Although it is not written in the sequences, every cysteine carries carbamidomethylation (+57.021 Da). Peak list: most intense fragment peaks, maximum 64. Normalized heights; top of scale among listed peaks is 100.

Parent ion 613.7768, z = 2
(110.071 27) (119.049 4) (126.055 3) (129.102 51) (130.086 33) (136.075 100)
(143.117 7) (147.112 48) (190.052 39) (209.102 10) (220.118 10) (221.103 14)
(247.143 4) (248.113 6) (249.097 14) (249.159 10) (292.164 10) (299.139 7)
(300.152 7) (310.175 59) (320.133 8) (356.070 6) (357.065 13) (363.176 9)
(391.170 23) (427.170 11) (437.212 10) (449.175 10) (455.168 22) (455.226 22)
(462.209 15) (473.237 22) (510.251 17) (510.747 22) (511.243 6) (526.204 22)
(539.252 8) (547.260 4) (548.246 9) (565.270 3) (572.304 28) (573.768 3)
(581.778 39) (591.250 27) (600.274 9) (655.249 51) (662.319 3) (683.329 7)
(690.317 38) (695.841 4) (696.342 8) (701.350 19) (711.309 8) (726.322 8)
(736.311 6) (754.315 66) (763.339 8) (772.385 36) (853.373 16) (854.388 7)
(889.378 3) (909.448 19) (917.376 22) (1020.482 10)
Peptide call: [Acetyl]-M[Oxidation]QHAEVYYK
Confidence: 99%
Modified residues: acetylation on the N-terminus and oxidation on M1
Chemical formula: C55H79N13O17S
Theoretical neutral mass: 1225.5438 Da
Matched intensity: 79%
Bond coverage: 8 of 8
Protein's organism: Homo sapiens
Ion assignments:
(110.071 27)(imm H) (119.049 4)(?) (126.055 3)(?) (129.102 51)(y1-H2O) (130.086 33)(y1-NH3) (136.075 100)(imm Y)
(143.117 7)(?) (147.112 48)(y1) (190.052 39)(b1) (209.102 10)(int HA) (220.118 10)(?) (221.103 14)(?)
(247.143 4)(?) (248.113 6)(?) (249.097 14)(?) (249.159 10)(?) (292.164 10)(y2-H2O) (299.139 7)(?)
(300.152 7)(int AEV) (310.175 59)(y2) (320.133 8)(?) (356.070 6)(?) (357.065 13)(?) (363.176 9)(?)
(391.170 23)(b3-CH4SO) (427.170 11)(a3) (437.212 10)(int HAEV) (449.175 10)(?) (455.168 22)(b3) (455.226 22)(y7 2+)
(462.209 15)(b4-CH4SO) (473.237 22)(y3) (510.251 17)(y8-H2O 2+) (510.747 22)(?) (511.243 6)(?) (526.204 22)(b4)
(539.252 8)(?) (547.260 4)(?) (548.246 9)(?) (565.270 3)(?) (572.304 28)(y4) (573.768 3)(?)
(581.778 39)(precursor-CH4SO 2+) (591.250 27)(b5-CH4SO) (600.274 9)(?) (655.249 51)(b5) (662.319 3)(?) (683.329 7)(?)
(690.317 38)(b6-CH4SO) (695.841 4)(?) (696.342 8)(?) (701.350 19)(y5) (711.309 8)(?) (726.322 8)(a6)
(736.311 6)(b6-H2O) (754.315 66)(b6) (763.339 8)(?) (772.385 36)(y6) (853.373 16)(?) (854.388 7)(?)
(889.378 3)(a7) (909.448 19)(y7) (917.376 22)(b7) (1020.482 10)(y8-NH3)

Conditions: Biological source: Homo sapiens. Peptides were fragmented with HCD.